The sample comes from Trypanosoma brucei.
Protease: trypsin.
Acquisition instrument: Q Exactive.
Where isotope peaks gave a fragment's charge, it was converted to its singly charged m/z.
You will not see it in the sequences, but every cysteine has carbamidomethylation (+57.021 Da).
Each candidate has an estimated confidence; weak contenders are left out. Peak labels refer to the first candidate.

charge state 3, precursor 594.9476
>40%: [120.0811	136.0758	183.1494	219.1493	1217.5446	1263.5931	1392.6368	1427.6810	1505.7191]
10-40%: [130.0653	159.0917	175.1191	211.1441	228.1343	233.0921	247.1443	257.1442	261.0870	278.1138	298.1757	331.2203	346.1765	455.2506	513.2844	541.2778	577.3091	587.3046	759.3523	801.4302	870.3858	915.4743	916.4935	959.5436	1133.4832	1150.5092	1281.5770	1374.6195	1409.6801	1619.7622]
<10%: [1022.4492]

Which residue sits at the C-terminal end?
It is arginine (R).

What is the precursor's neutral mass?
Using (m/z − 1.00728) × 3, the mass is 1781.821 Da.

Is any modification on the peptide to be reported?
Modifications to report: none.

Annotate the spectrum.
175.1191 y1, 331.2203 y2, 1022.4492 y8, 1150.5092 y9, 1263.5931 y10, 1392.6368 y11, 1505.7191 y12, 1619.7622 y13, 278.1138 b2, 1133.4832 y9-NH3, 1374.6195 y11-H2O, 261.0870 b2-NH3, 228.1343 internal-NL, 136.0758 Imm-Y

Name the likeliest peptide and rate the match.
YNLEIQCGMIDDRR
ID confidence: very high, 99%
Other candidates: none

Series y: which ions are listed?
y1, y2, y8, y9, y10, y11, y12 and y13.